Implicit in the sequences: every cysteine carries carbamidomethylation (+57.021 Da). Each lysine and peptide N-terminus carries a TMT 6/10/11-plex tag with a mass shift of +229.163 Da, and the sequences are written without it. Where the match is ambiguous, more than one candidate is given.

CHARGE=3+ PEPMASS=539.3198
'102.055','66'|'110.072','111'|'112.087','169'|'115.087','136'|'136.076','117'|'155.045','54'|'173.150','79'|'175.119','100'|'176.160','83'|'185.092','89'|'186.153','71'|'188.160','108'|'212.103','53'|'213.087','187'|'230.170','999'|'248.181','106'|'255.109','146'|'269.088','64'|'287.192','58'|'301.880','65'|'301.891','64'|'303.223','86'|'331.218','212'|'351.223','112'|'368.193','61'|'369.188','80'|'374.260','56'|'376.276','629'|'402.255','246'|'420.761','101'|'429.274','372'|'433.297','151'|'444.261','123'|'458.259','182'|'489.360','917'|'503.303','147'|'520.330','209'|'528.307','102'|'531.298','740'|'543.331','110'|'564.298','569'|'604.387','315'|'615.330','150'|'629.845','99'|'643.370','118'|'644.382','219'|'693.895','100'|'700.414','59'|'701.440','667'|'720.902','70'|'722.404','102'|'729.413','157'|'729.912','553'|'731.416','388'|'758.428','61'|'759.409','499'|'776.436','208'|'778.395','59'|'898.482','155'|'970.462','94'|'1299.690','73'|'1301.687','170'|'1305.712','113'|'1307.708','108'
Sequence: TAELDRPDIK (confidence 0.99)
Modifications: only the fixed ones; Calculated monoisotopic mass: 1614.9347 Da; Explained intensity: 67%; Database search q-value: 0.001; Protein match: Nebulette (Nebl, Q0II04); Location: 174-183; Peptide ends: one end was not made by the enzyme
Fragment matches: 102.055 is imm E, 112.087 is imm R-NH3, 185.092 is internal PD-CO, 213.087 is internal PD, 230.170 is tag ion, 303.223 is a1, 331.218 is b1, 351.223 is y4²⁺, 369.188 is internal DRP, 374.260 is a2, 376.276 is y1, 402.255 is b2, 420.761 is y5-NH3²⁺, 429.274 is y5²⁺, 458.259 is b6²⁺, 489.360 is y2, 503.303 is a3, 531.298 is b3, 543.331 is y7²⁺, 564.298 is b8²⁺, 604.387 is y3, 643.370 is y9²⁺, 644.382 is b4, 701.440 is y4, 731.416 is a5, 759.409 is b5, 898.482 is b6-NH3

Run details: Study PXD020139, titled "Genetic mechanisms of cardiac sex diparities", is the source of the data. Species sampled: Mus musculus. The study examines sex differences in mouse heart proteomes across the genetically diverse Collaborative Cross founder strains, in four core genotypes mice separating hormonal from chromosomal effects, and in embryonic day 9.5 hearts. Adult hearts were quantified with TMT 10-plex sets mixing sexes and strains or genotypes; embryonic hearts were analysed label-free. The sample: material: heart; mixed conditions: sexes and strains or genotypes in one TMT set; fraction: 3. Enzyme used for proteolysis: trypsin. How were the spectra acquired? On Q Exactive HF, using HCD.